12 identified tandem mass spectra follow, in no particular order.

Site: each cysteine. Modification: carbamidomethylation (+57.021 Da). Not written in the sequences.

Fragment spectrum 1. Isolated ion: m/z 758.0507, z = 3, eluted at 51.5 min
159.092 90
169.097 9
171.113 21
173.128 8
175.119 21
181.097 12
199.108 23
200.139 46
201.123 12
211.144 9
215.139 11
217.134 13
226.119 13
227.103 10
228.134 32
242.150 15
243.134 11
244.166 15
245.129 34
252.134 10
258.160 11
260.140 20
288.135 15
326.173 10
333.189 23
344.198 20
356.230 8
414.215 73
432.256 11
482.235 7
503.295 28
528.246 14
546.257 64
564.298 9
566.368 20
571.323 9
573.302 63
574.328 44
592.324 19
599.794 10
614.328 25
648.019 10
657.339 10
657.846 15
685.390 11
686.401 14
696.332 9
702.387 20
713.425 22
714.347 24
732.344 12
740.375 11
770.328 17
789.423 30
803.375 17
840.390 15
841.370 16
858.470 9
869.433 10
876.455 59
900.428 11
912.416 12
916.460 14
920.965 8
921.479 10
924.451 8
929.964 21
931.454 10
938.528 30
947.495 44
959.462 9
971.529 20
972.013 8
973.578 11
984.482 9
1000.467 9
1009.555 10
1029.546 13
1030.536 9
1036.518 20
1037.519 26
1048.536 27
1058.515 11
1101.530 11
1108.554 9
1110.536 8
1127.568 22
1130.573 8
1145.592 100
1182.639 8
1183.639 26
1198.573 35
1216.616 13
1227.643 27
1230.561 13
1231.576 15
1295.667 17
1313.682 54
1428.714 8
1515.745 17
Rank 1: NLWPFVSDPAPTASSQAAVSAR
Match confidence: 99%
Ions assigned: [(175.119, "y1"), (333.189, "y3"), (432.256, "y4"), (503.295, "y5"), (574.328, "y6"), (702.387, "y7"), (789.423, "y8"), (876.455, "y9"), (947.495, "y10"), (1048.536, "y11"), (1145.592, "y12"), (573.302, "y12 2+"), (1216.616, "y13"), (1313.682, "y14"), (657.339, "y14 2+"), (1428.714, "y15"), (1515.745, "y16"), (929.964, "y19 2+"), (228.134, "b2"), (414.215, "b3"), (959.462, "b8"), (1127.568, "b10"), (1030.536, "y11-H2O"), (564.298, "y12-H2O 2+"), (1295.667, "y14-H2O"), (920.965, "y19-H2O 2+"), (740.375, "b6-NH3"), (1110.536, "b10-NH3"), (200.139, "a2"), (169.097, "internal-PA"), (171.113, "internal-AV"), (181.097, "internal-PT-H2O"), (199.108, "internal-PT"), (217.134, "internal-PF-CO"), (242.150, "internal-AAV"), (245.129, "internal-PF"), (344.198, "internal-PFV"), (546.257, "internal-PFVSD"), (159.092, "imm. W"), (657.846, "y14 2+ 13C")]

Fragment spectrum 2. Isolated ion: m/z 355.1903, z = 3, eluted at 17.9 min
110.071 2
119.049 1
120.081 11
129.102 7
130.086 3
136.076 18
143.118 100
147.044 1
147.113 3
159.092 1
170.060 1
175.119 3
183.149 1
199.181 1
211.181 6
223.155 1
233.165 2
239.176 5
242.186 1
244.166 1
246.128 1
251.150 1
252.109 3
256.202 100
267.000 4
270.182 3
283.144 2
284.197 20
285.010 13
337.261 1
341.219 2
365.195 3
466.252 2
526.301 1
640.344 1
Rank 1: YFLNHIEK
Match confidence: 90%
Ions assigned: [(147.113, "y1"), (526.301, "y4"), (640.344, "y5"), (129.102, "y1-H2O"), (130.086, "y1-NH3"), (283.144, "a2"), (110.071, "imm. H"), (120.081, "imm. F"), (136.076, "imm. Y")]

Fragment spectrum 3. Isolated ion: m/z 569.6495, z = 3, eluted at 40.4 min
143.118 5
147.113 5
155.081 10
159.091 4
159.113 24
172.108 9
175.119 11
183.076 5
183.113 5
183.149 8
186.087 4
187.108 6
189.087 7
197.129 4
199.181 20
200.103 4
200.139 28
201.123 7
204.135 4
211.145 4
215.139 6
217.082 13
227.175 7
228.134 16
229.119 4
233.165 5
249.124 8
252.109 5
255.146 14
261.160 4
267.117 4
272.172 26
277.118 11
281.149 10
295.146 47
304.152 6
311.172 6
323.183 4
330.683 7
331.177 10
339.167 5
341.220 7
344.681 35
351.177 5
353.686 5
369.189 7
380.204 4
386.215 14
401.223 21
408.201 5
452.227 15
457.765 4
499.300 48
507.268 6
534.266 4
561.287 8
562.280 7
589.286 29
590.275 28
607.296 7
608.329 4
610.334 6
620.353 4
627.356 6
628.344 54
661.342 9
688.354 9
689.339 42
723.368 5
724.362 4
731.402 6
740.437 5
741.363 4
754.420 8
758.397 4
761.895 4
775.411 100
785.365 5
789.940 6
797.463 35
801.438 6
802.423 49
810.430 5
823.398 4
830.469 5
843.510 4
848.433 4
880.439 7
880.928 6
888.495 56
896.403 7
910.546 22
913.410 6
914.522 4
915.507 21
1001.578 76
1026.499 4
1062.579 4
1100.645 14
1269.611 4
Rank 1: QAGVNHVLIFELNPR
Match confidence: 99%
Ions assigned: [(175.119, "y1"), (272.172, "y2"), (386.215, "y3"), (499.300, "y4"), (628.344, "y5"), (775.411, "y6"), (888.495, "y7"), (1001.578, "y8"), (1100.645, "y9"), (754.420, "y13 2+"), (789.940, "y14 2+"), (200.103, "b2"), (607.296, "b6"), (304.152, "b6 2+"), (353.686, "b7 2+"), (255.146, "y2-NH3"), (369.189, "y3-NH3"), (610.334, "y5-H2O"), (183.076, "b2-NH3"), (339.167, "b4-NH3"), (452.227, "b5-H2O"), (589.286, "b6-H2O"), (295.146, "b6-H2O 2+"), (688.354, "b7-H2O"), (689.339, "b7-NH3"), (344.681, "b7-H2O 2+"), (801.438, "b8-H2O"), (802.423, "b8-NH3"), (401.223, "b8-H2O 2+"), (914.522, "b9-H2O"), (915.507, "b9-NH3"), (457.765, "b9-H2O 2+"), (1062.579, "b10-NH3"), (172.108, "a2"), (199.181, "internal-LI-CO"), (200.139, "internal-LN-CO"), (227.175, "internal-LI"), (228.134, "internal-LN"), (233.165, "internal-IF-CO"), (249.124, "internal-FE-CO"), (252.109, "internal-NH"), (261.160, "internal-IF"), (277.118, "internal-FE"), (351.177, "internal-VNH"), (408.201, "internal-GVNH")]

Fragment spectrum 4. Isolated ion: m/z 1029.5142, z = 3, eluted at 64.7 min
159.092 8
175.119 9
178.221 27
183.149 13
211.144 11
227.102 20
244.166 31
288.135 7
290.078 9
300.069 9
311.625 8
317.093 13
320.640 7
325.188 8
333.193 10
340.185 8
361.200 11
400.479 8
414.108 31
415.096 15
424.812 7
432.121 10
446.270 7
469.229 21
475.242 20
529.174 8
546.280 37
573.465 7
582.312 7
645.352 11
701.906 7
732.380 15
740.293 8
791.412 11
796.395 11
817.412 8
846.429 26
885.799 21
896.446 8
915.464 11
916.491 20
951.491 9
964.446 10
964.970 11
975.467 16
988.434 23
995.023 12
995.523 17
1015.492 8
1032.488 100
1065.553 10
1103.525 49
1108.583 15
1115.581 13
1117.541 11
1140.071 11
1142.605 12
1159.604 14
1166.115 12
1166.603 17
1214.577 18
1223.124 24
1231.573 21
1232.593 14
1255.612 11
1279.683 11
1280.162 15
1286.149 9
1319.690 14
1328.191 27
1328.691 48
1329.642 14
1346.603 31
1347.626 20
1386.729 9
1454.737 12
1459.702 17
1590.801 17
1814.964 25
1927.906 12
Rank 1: LITWYNPLSAPELELDQAGENSVANWR
Match confidence: 99%
Ions assigned: [(175.119, "y1"), (361.200, "y2"), (475.242, "y3"), (546.280, "y4"), (645.352, "y5"), (732.380, "y6"), (846.429, "y7"), (975.467, "y8"), (1032.488, "y9"), (1103.525, "y10"), (1231.573, "y11"), (1346.603, "y12"), (1459.702, "y13"), (1927.906, "y17"), (791.412, "b6"), (325.188, "internal-NPL"), (340.185, "internal-PEL"), (469.229, "internal-PELE"), (582.312, "internal-PELEL"), (159.092, "imm. W")]

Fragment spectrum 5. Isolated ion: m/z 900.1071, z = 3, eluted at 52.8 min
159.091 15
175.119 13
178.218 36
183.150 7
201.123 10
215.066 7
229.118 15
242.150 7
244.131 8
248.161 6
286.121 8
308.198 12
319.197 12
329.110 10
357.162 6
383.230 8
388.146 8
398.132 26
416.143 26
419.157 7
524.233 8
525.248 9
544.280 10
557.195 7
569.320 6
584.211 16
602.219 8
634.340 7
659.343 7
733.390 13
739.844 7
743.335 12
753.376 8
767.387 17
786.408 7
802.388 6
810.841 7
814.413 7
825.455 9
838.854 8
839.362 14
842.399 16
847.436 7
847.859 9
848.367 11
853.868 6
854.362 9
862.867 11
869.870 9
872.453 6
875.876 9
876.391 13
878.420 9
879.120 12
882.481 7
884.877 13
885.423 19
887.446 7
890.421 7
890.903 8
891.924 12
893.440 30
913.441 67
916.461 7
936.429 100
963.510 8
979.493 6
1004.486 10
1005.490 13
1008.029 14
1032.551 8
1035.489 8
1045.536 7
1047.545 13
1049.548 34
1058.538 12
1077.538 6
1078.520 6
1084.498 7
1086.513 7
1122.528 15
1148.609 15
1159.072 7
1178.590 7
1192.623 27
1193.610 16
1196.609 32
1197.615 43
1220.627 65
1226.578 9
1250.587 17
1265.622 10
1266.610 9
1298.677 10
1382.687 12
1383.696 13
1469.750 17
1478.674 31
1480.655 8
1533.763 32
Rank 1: ARDAAEEVAPPLPMGASVPSIDSMMR
Match confidence: 99%
Ions assigned: [(175.119, "y1"), (524.233, "y4"), (936.429, "y8"), (1035.489, "y9"), (1122.528, "y10"), (1250.587, "y12"), (1478.674, "y14"), (739.844, "y14 2+"), (893.440, "y17 2+"), (743.335, "b7"), (842.399, "b8"), (913.441, "b9"), (1220.627, "b12"), (659.343, "b13 2+"), (753.376, "b15 2+"), (286.121, "internal-PMG"), (308.198, "internal-PPL"), (357.162, "internal-PMGA")]

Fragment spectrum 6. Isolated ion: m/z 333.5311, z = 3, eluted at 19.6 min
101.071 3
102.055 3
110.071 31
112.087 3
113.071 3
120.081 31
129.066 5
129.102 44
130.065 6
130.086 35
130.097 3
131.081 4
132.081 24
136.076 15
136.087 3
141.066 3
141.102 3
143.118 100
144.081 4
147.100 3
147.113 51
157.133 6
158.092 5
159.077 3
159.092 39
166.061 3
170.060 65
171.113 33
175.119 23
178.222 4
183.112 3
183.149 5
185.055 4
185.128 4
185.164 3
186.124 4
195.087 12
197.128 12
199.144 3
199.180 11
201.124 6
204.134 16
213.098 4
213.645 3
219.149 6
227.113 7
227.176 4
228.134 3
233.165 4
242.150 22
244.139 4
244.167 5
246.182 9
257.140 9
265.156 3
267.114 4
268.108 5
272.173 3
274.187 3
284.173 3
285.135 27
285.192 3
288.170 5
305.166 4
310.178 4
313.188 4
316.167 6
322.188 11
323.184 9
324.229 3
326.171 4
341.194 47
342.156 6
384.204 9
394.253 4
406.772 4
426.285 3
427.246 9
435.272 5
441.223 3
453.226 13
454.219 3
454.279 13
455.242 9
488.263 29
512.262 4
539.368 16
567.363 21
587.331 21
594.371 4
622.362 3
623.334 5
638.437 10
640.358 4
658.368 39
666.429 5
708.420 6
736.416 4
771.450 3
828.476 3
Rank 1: VAGLAVFHGK
Match confidence: 99%
Ions assigned: [(147.113, "y1"), (204.134, "y2"), (341.194, "y3"), (488.263, "y4"), (587.331, "y5"), (658.368, "y6"), (771.450, "y7"), (828.476, "y8"), (171.113, "b2"), (228.134, "b3"), (129.102, "y1-H2O"), (130.086, "y1-NH3"), (186.124, "y2-H2O"), (323.184, "y3-H2O"), (143.118, "a2"), (242.150, "internal-AGL"), (313.188, "internal-AGLA"), (342.156, "internal-FHG"), (384.204, "internal-VFH"), (441.223, "internal-VFHG"), (455.242, "internal-AVFH"), (110.071, "imm. H"), (120.081, "imm. F")]

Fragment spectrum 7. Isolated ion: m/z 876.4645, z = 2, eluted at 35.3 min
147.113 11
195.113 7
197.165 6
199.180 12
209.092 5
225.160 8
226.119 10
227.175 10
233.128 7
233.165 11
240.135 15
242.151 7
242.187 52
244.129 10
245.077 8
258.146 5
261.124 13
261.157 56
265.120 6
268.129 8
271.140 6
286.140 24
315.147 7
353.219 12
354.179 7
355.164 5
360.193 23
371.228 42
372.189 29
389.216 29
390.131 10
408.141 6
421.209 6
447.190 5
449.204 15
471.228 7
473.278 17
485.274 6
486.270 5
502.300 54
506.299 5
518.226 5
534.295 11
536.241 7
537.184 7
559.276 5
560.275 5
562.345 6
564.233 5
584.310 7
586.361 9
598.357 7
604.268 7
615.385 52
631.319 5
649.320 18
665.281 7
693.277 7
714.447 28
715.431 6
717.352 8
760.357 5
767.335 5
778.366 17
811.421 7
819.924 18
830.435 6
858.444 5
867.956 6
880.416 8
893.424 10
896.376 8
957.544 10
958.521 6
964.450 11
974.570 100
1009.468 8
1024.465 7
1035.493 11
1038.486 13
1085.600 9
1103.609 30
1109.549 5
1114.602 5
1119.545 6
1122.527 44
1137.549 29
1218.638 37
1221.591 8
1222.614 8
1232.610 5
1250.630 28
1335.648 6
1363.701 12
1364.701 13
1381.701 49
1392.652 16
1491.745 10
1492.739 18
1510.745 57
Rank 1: LKEYDEPYVLLQNK
Match confidence: 99%
Ions assigned: [(147.113, "y1"), (261.157, "y2"), (389.216, "y3"), (502.300, "y4"), (615.385, "y5"), (714.447, "y6"), (974.570, "y8"), (1103.609, "y9"), (1218.638, "y10"), (1381.701, "y11"), (1510.745, "y12"), (819.924, "y13 2+"), (242.187, "b2"), (371.228, "b3"), (534.295, "b4"), (649.320, "b5"), (778.366, "b6"), (1038.486, "b8"), (1137.549, "b9"), (1250.630, "b10"), (1363.701, "b11"), (244.129, "y2-NH3"), (372.189, "y3-NH3"), (485.274, "y4-NH3"), (598.357, "y5-NH3"), (957.544, "y8-NH3"), (1085.600, "y9-H2O"), (1492.739, "y12-H2O"), (811.421, "y13-NH3 2+"), (225.160, "b2-NH3"), (353.219, "b3-H2O"), (760.357, "b6-H2O"), (1119.545, "b9-H2O"), (560.275, "b9-H2O 2+"), (1232.610, "b10-H2O"), (506.299, "a4"), (1109.549, "a9"), (867.956, "precursor-NH3 2+"), (199.180, "internal-LL-CO"), (227.175, "internal-LL"), (233.128, "internal-PY-CO"), (240.135, "internal-KE-H2O"), (242.151, "internal-LQ"), (245.077, "internal-DE"), (258.146, "internal-KE"), (261.124, "internal-PY"), (360.193, "internal-PYV"), (390.131, "internal-EYD-H2O"), (408.141, "internal-EYD"), (421.209, "internal-KEY"), (473.278, "internal-PYVL"), (537.184, "internal-EYDE"), (586.361, "internal-PYVLL"), (1364.701, "b11 13C")]

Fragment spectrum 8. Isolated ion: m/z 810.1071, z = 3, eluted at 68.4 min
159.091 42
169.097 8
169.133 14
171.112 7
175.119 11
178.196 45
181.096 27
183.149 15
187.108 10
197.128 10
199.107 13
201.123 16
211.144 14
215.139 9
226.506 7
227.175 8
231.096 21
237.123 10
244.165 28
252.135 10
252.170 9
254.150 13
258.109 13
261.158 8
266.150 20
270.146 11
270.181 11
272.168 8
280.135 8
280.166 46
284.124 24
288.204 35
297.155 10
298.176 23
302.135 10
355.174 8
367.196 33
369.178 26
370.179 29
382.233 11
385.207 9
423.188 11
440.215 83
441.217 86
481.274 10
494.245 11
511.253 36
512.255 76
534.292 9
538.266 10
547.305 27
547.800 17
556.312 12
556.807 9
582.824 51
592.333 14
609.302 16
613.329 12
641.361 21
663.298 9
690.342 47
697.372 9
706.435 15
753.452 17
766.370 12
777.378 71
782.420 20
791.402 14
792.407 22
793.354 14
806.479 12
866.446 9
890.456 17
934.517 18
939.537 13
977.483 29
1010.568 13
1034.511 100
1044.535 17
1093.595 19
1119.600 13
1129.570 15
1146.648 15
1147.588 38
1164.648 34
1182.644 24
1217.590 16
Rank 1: SPLLTQLWATAVLGSLSGTEDIR
Match confidence: 99%
Ions assigned: [(175.119, "y1"), (288.204, "y2"), (690.342, "y6"), (777.378, "y7"), (890.456, "y8"), (977.483, "y9"), (1034.511, "y10"), (1147.588, "y11"), (298.176, "b3"), (753.452, "b7"), (939.537, "b8"), (1010.568, "b9"), (1182.644, "b11"), (280.166, "b3-H2O"), (1093.595, "b10-H2O"), (1164.648, "b11-H2O"), (270.181, "a3"), (159.091, "imm. W")]

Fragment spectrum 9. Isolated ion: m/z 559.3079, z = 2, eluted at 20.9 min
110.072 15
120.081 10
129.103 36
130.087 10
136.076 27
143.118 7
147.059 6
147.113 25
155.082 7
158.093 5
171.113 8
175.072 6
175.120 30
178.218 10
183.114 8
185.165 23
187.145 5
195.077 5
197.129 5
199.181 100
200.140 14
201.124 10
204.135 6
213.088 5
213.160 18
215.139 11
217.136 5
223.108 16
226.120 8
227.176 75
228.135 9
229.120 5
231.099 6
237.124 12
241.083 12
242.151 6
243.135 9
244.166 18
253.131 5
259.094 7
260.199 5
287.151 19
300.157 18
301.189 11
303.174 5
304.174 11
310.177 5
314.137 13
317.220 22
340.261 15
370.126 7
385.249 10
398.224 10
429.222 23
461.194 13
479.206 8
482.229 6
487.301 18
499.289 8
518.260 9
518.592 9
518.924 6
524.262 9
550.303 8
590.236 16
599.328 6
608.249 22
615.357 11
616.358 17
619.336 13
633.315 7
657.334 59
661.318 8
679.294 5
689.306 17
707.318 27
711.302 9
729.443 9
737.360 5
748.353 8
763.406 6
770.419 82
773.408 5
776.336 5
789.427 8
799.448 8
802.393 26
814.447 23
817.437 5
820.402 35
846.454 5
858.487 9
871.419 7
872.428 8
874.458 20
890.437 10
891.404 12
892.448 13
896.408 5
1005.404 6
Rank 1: FRPAFPTGPK
Match confidence: 90%
Ions assigned: [(147.113, "y1"), (244.166, "y2"), (301.189, "y3"), (499.289, "y5"), (814.447, "y8"), (304.174, "b2"), (619.336, "b5"), (817.437, "b7"), (874.458, "b8"), (129.103, "y1-H2O"), (130.087, "y1-NH3"), (287.151, "b2-NH3"), (429.222, "b8-NH3 2+"), (550.303, "precursor-H2O 2+"), (120.081, "imm. F")]

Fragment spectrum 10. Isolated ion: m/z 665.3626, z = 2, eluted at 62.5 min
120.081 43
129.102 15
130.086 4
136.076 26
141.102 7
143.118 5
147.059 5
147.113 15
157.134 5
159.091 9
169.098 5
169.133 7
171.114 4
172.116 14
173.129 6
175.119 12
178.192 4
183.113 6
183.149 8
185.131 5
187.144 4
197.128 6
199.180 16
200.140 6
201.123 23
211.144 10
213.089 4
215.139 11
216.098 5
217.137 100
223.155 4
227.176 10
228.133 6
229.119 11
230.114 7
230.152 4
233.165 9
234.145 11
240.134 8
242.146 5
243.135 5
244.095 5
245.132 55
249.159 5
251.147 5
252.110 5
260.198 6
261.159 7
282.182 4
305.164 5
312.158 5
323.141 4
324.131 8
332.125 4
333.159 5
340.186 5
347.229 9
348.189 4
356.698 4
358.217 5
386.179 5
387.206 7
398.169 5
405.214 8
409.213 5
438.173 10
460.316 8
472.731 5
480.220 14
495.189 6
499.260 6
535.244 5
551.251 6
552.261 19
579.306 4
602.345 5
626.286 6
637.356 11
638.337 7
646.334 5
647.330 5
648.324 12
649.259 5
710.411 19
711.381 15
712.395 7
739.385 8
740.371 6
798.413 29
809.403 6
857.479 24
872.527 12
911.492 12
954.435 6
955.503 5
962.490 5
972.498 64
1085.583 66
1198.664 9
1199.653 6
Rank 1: MLIDFSYLLSK
Match confidence: 99%
Ions assigned: [(147.113, "y1"), (234.145, "y2"), (347.229, "y3"), (460.316, "y4"), (710.411, "y6"), (857.479, "y7"), (972.498, "y8"), (1085.583, "y9"), (1198.664, "y10"), (245.132, "b2"), (358.217, "b3"), (129.102, "y1-H2O"), (130.086, "y1-NH3"), (217.137, "a2"), (173.129, "internal-LS-CO"), (183.113, "internal-LS-H2O"), (199.180, "internal-LI-CO"), (201.123, "internal-LS"), (227.176, "internal-LI"), (229.119, "internal-ID"), (398.169, "internal-FSY"), (120.081, "imm. F"), (136.076, "imm. Y")]

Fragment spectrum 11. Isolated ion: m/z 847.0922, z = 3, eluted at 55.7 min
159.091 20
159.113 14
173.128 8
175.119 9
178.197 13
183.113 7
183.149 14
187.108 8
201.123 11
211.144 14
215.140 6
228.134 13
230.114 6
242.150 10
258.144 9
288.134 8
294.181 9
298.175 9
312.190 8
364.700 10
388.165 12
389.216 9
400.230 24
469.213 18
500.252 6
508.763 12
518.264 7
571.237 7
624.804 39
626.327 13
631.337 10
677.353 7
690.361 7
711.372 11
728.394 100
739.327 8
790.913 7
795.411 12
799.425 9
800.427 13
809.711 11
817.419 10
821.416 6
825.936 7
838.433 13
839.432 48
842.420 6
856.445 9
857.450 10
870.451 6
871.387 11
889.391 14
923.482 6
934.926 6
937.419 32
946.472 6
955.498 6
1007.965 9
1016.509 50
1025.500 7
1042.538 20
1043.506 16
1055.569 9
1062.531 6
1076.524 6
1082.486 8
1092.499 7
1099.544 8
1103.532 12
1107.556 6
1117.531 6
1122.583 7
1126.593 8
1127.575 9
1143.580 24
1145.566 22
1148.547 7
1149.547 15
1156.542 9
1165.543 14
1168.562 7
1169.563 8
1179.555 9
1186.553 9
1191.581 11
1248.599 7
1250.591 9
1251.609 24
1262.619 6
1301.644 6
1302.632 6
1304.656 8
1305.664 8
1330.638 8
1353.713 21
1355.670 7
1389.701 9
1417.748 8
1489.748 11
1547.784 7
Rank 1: SVSADEVNSPLSPLTWQPLENQK
Match confidence: 99%
Ions assigned: [(389.216, "y3"), (518.264, "y4"), (631.337, "y5"), (728.394, "y6"), (364.700, "y6 2+"), (856.445, "y7"), (1042.538, "y8"), (1143.580, "y9"), (1353.713, "y11"), (677.353, "y11 2+"), (825.936, "y14 2+"), (187.108, "b2"), (889.391, "b9"), (1099.544, "b11"), (1186.553, "b12"), (258.144, "y2-NH3"), (500.252, "y4-H2O"), (711.372, "y6-NH3"), (838.433, "y7-H2O"), (839.432, "y7-NH3"), (1025.500, "y8-NH3"), (817.419, "y14-NH3 2+"), (571.237, "b6-H2O"), (871.387, "b9-H2O"), (1082.486, "b11-NH3"), (1168.562, "b12-H2O"), (159.113, "a2"), (294.181, "internal-PLT-H2O"), (298.175, "internal-SPL"), (312.190, "internal-PLT"), (626.327, "internal-PLTWQ"), (159.091, "imm. W"), (1169.563, "b12-H2O 13C")]

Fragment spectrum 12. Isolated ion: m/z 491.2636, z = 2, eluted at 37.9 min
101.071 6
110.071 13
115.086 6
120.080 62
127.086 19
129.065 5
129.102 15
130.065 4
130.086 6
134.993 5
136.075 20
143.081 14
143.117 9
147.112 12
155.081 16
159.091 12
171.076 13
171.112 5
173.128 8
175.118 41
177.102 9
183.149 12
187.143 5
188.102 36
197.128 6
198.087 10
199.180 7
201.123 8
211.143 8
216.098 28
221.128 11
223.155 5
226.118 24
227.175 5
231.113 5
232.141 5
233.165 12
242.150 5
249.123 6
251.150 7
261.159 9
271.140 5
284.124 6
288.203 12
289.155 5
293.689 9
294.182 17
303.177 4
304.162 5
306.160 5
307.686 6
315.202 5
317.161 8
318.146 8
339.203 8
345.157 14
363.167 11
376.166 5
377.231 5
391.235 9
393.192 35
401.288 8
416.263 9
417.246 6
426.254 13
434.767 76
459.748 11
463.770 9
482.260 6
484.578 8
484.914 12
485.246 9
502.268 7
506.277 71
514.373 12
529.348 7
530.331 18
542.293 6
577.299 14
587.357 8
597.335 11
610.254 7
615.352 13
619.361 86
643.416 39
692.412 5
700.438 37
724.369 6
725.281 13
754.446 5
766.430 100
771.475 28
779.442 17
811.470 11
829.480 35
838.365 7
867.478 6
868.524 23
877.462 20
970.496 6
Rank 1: NTFLLSMR
Match confidence: 99%
Ions assigned: [(175.118, "y1"), (306.160, "y2"), (393.192, "y3"), (506.277, "y4"), (619.361, "y5"), (766.430, "y6"), (867.478, "y7"), (216.098, "b2"), (363.167, "b3"), (376.166, "y3-NH3"), (198.087, "b2-H2O"), (345.157, "b3-H2O"), (188.102, "a2"), (482.260, "precursor-H2O 2+"), (120.080, "imm. F")]

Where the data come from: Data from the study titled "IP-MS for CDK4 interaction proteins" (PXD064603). Derived from Homo sapiens. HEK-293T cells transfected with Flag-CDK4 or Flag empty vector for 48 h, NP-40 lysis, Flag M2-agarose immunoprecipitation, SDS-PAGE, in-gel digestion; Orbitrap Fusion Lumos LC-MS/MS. Recorded for this sample: strain: HEK-293T; material: cells; genotype: Flag-CDK4 overexpression; treatment: anti-Flag immunoprecipitation; time: 48 h after transfection; extract: Flag M2-agarose pull-down, SDS-PAGE. The digest was prepared with trypsin. Instrument: Orbitrap Fusion Lumos; fragmentation: HCD.